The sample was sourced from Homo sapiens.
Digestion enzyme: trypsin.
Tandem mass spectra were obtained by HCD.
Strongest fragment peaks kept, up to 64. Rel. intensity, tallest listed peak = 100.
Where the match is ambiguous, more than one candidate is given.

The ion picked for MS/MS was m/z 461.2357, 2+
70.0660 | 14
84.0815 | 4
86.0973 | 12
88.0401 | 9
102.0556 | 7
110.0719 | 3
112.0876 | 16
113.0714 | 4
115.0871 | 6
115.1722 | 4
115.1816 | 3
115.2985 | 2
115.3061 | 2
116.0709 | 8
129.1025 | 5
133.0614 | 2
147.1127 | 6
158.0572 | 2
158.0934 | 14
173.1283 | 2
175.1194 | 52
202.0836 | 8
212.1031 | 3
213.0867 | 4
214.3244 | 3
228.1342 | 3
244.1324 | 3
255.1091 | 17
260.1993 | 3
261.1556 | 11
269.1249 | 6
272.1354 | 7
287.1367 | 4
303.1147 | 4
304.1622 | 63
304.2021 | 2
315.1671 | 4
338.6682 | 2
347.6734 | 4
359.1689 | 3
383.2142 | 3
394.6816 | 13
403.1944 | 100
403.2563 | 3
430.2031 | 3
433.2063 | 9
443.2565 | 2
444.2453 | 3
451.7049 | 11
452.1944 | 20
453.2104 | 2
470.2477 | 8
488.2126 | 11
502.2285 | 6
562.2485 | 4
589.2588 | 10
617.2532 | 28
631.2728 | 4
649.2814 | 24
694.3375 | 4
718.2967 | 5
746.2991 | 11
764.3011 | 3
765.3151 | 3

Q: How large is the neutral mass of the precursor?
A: 920.457 Da, where the mass equals 2 times (m/z − 1.00728).

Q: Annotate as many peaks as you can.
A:
304.1622: y5++
175.1194: y1+
112.0876: imm(R-NH3)
158.0934: y1-NH3+
86.0973: imm(L/I)
470.2477: y4+
694.3375: y6+
315.1671: b3+
347.6734: y6++
228.1342: b2+
383.2142: y3+
110.0719: imm(H)
338.6682: b6++

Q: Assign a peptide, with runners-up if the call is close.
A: LNSHSHAR (confident)
Probable second peptide in the scan: DRSEEER (2+, m/z 460.71): b2+ 272.1354, b3+ 359.1689, y3+ 433.2063, b4+ 488.2126, y4+ 562.2485, b5+ 617.2532, y5+ 649.2814, b6+ 746.2991